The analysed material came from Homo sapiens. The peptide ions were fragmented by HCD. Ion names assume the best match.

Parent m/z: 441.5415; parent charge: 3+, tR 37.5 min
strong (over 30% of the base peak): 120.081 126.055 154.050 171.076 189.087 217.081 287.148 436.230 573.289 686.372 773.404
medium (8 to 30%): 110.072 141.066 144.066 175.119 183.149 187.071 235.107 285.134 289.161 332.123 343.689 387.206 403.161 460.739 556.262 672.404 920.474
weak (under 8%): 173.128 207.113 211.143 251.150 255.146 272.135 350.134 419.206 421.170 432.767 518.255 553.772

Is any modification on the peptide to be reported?
Negative.

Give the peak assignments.
y1 175.119, y2 289.161, y3 436.230, y4 573.289, y4 2+ 287.148, y5 686.372, y5 2+ 343.689, y6 773.404, y6 2+ 387.206, y7 920.474, y7 2+ 460.739, y8 2+ 518.255, y9 2+ 553.772, b2 217.081, y2-NH3 272.135, y3-NH3 419.206, y4-NH3 556.262, a2 189.087, internal-AD 187.071, internal-FS-CO 207.113, internal-FS 235.107, internal-IH 251.150, internal-HF 285.134, internal-DFS-H2O 332.123, internal-DFS 350.134, internal-ADFS 421.170, immonium H 110.072, immonium F 120.081

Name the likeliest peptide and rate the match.
SEADFSIHFNR, probability 99%